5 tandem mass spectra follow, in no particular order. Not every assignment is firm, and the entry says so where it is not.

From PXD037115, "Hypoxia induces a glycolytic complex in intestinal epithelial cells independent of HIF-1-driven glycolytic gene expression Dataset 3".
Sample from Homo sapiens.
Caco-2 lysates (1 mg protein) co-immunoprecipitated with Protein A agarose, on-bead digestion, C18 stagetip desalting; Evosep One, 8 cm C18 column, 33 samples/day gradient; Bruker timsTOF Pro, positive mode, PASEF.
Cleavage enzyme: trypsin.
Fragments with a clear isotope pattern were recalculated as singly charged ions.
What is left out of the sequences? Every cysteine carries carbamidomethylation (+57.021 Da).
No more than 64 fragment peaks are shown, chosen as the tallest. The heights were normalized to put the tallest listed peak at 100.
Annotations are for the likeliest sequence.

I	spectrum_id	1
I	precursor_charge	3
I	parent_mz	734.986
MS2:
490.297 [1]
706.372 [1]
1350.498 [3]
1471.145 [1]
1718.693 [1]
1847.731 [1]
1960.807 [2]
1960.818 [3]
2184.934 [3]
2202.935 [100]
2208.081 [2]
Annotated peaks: 490.297 is y4, 706.372 is y6, 1350.498 is b11, 1718.693 is y14, 1847.731 is y15, 1960.807 is y16, 2202.935 is prec
First choice: IEIESFYEGEDFSETLTR + a calcium ion in place of two protons (+37.947 Da) (site open) - tentative

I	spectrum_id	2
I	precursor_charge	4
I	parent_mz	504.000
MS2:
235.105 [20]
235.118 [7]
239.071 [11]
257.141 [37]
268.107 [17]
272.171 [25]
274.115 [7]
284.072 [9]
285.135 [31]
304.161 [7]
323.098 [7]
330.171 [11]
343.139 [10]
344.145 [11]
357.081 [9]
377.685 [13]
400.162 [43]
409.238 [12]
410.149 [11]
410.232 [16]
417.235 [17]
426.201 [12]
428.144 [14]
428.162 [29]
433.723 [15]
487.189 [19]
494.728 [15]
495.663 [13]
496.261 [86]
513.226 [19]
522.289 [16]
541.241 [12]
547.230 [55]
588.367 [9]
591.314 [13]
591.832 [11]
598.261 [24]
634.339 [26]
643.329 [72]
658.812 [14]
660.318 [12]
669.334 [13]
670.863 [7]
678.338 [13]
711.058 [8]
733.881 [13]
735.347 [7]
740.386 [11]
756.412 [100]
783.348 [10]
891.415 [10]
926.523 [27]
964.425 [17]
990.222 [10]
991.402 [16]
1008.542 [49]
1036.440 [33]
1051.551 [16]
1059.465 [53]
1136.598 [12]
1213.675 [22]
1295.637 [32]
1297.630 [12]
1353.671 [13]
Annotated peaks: 235.118 is int. HP, 257.141 is a2, 272.171 is y2, 274.115 is b4^2+, 285.135 is b2, 400.162 is b3, 409.238 is y3, 496.261 is y4, 547.230 is b4, 591.314 is y10^2+, 643.329 is y5, 660.318 is b5, 733.881 is y13^2+, 756.412 is y6, 926.523 is y8, 1353.671 is y12
First choice: FHDFLGDS(-18.01)WGILFSHPR - fairly confident

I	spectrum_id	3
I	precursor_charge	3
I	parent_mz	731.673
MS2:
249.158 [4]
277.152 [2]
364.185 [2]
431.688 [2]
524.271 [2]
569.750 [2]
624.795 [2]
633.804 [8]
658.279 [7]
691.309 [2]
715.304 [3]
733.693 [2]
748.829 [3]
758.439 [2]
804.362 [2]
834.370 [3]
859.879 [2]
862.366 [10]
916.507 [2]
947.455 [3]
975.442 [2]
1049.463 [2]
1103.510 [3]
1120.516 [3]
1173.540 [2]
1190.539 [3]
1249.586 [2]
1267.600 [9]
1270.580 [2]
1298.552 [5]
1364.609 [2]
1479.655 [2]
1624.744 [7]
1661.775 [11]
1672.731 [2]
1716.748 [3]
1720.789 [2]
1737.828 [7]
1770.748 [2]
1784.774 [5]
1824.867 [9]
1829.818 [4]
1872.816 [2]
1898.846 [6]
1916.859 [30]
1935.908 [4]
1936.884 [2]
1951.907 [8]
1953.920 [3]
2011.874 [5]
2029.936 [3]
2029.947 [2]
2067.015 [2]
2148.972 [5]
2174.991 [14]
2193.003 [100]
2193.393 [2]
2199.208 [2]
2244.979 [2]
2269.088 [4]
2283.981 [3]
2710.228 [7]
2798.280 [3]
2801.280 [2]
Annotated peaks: 249.158 is a2, 277.152 is b2, 364.185 is b3, 431.688 is y7^2+, 524.271 is y4, 862.366 is y7, 1716.748 is y14, 1784.774 is b15, 1829.818 is y15, 1898.846 is y16-H2O, 1916.859 is y16, 2029.947 is y17, 2193.003 is prec
First choice: YISLIYTNYEAGKDDYVK plus a calcium ion in place of two protons (+37.947 Da), site not determined - tentative

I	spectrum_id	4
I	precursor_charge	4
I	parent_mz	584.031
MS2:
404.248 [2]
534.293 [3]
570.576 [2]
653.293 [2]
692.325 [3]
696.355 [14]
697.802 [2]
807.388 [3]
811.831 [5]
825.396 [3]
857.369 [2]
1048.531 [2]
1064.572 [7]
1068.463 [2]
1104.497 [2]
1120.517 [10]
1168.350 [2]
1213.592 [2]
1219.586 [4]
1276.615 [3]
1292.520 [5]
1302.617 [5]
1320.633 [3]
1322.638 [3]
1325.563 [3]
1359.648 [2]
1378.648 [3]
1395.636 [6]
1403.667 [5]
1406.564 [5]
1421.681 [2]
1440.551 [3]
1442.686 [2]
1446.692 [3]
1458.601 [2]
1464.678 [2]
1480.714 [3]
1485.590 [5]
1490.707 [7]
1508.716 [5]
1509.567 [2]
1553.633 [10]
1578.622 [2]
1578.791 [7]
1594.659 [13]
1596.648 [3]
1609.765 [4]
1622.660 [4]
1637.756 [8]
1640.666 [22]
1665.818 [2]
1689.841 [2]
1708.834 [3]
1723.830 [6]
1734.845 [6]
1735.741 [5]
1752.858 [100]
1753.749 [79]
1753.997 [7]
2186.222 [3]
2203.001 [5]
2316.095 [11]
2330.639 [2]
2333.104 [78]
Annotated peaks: 404.248 is y3, 696.355 is y5, 807.388 is y6-H2O, 825.396 is y6, 1120.517 is b9, 1213.592 is y10, 1219.586 is b10, 1302.617 is b11-H2O, 1320.633 is b11, 1403.667 is b12-H2O, 1421.681 is b12, 1480.714 is a13, 1490.707 is b13-H2O, 1508.716 is b13, 1609.765 is a14, 1637.756 is b14, 2203.001 is y18-NH3, 2333.104 is prec
First choice: IQEIIEQLDVTTSEYEKEK, carrying a calcium ion in place of two protons (+37.947 Da) at an undetermined site - tentative

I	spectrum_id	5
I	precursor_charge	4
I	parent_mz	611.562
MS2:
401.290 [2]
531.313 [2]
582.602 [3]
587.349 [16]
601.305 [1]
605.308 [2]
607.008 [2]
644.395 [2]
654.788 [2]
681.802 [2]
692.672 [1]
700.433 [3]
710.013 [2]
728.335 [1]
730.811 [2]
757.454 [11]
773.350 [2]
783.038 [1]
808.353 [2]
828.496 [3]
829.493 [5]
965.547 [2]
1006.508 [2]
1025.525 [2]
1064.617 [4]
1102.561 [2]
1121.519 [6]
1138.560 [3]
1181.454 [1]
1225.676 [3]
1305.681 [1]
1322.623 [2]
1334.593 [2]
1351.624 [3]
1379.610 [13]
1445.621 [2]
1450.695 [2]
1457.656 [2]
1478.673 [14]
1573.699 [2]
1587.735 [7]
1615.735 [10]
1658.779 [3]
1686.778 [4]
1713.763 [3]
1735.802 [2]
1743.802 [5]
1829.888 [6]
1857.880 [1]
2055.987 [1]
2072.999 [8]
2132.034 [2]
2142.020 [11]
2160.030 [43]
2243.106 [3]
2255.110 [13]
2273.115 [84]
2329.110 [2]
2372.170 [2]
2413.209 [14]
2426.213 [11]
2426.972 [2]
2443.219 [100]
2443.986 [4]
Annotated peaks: 401.290 is y3, 587.349 is y5, 700.433 is y6, 757.454 is y7, 828.496 is y8, 965.547 is y9, 1064.617 is y10, 1121.519 is b10, 1305.681 is y12-NH3, 1379.610 is b12, 1457.656 is y13-H2O, 1478.673 is b13, 1587.735 is a14, 1615.735 is b14, 1658.779 is a15, 1686.778 is b15, 1743.802 is b16, 2055.987 is y18-NH3, 2072.999 is y18, 2142.020 is y19-H2O, 2160.030 is y19, 2255.110 is y20-H2O, 2273.115 is y20, 2372.170 is y21, 2443.219 is prec
First choice: AVLSAEQLRDEEVHAGLGELLR and a calcium ion in place of two protons (+37.947 Da), position not fixed by the fragments - fairly confident